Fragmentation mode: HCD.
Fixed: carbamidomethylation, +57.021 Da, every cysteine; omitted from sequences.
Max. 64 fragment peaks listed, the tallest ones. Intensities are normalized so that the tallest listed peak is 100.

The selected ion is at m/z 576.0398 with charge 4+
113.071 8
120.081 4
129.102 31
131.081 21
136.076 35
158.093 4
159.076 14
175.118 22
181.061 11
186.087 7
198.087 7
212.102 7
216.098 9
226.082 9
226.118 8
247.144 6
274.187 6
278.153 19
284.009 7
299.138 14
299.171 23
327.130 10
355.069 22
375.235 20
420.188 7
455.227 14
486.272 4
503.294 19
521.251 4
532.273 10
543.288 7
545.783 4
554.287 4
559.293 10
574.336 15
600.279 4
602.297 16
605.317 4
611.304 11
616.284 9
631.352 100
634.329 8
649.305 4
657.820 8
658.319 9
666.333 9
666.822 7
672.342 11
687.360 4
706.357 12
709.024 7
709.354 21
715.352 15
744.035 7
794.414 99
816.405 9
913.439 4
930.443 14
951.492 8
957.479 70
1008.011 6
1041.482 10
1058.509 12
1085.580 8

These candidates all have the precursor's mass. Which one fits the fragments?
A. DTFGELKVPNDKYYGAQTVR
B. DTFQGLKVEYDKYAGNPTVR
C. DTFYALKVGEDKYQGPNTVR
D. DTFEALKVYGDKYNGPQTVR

Answer: A, DTFGELKVPNDKYYGAQTVR.

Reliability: 0.90
Fragment matches:
- y1 +R, 175.118
- y2 +V, 274.187
- y3 +T, 375.235
- y4 +Q, 503.294
- y5 +A, 574.336
- y6 +G, 631.352
- y7 +Y, 794.414
- y8 +Y, 957.479
- y9 +K, 1085.580
- y9^2+, 543.288
- y11^2+ +ND, 657.820
- y12^2+ +P, 706.357
- y1-NH3, 158.093
- y4-NH3, 486.272
- y11-NH3^2+, 649.305
- b11-NH3^2+, 600.279
- int PN, 212.102
- int PND, 327.130
- int YGAQ, 420.188
- int KYY, 455.227
- imm. F, 120.081
- imm. Y, 136.076
- y11^2+ 13C, 658.319